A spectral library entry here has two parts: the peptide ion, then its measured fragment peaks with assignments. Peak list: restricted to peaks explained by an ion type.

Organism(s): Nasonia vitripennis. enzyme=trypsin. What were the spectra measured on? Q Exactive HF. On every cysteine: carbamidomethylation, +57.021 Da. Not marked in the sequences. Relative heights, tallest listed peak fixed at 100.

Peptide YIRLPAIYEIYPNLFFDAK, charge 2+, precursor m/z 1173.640
1395.765, 100 (b11)
951.492, 65 (y8)
218.150, 55 (y2)
1232.705, 47 (b10)
1119.619, 37 (b9)
627.311, 32 (y5)
2129.132, 31 (b17)
480.245, 31 (y4)
1114.558, 26 (y9)
1367.770, 24 (a11)
333.177, 22 (y3)
1719.942, 20 (b14)
827.515, 18 (b7)
1867.030, 17 (b15)
734.349, 16 (internal PNLFFD)
325.186, 16 (internal PNL)
433.255, 14 (b3)
212.103, 14 (internal PN)
1606.871, 13 (b13)
1691.951, 12 (a14)
990.577, 11 (b8)
546.339, 11 (b4)
740.398, 10 (y6)
860.476, 10 (b14++)
560.316, 10 (b9++)
2014.088, 9 (b16)
1204.706, 9 (a10)
934.473, 9 (y8-NH3)
1800.930, 8 (y15)
1227.634, 8 (y10)
1164.634, 8 (prec-H2O++)
1519.742, 8 (y12)
200.139, 7 (y2-H2O)
616.853, 6 (b10++)
410.172, 6 (internal FFD)
472.255, 6 (internal PNLF)
714.425, 6 (b6)
416.227, 5 (b3-NH3)
933.480, 5 (y8-H2O)
619.320, 5 (internal PNLFF)
249.160, 5 (a2)
2200.152, 5 (b18)
1356.700, 4 (y11)
698.393, 4 (b11++)
854.444, 4 (y7)
1091.623, 4 (a9)
1035.559, 4 (y17++)
1914.010, 3 (y16)
Confidence in the match: fairly high, 90%

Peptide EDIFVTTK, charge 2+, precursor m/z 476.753
86.097, 100 (immonium L/I)
129.102, 36 (y1-H2O)
72.081, 33 (immonium V)
120.081, 30 (immonium F)
84.081, 18 (immonium K-NH3)
147.113, 15 (y1)
595.343, 12 (y5)
349.207, 10 (y3)
448.275, 8 (y4)
201.122, 7 (internal VT)
102.055, 7 (a1)
84.045, 6 (immonium E-H2O)
130.086, 6 (y1-NH3)
173.128, 5 (internal VT-CO)
248.161, 4 (y2)
245.076, 3 (b2)
74.061, 3 (immonium T)
233.164, 3 (internal IF-CO)
88.040, 3 (immonium D)
227.066, 2 (b2-H2O)
261.158, 2 (internal IF)
Confidence in the match: high, 99%

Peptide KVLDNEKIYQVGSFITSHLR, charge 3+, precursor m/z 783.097
1017.545, 100 (y9)
1116.614, 40 (y10)
613.340, 35 (y5)
1060.561, 28 (y18++)
726.423, 28 (y6)
960.525, 24 (y8)
873.495, 22 (y7)
1244.665, 15 (y11)
1407.743, 15 (y12)
777.424, 13 (prec-NH3+++)
292.129, 12 (internal YQ)
1004.512, 12 (y17++ M+1)
940.548, 11 (b8)
512.297, 11 (y4)
1110.091, 9 (y19++)
1103.591, 9 (b9)
827.467, 8 (b7)
946.500, 8 (y16++)
666.373, 8 (b11++ M+1)
456.280, 7 (b4)
1004.017, 7 (y17++)
665.868, 7 (b11++)
616.336, 7 (b10++)
699.354, 6 (b6)
175.119, 6 (y1)
341.254, 6 (b3)
228.170, 6 (b2)
1000.511, 6 (y9-NH3)
1520.805, 6 (y13)
425.259, 6 (y3)
Confidence in the match: high, 99%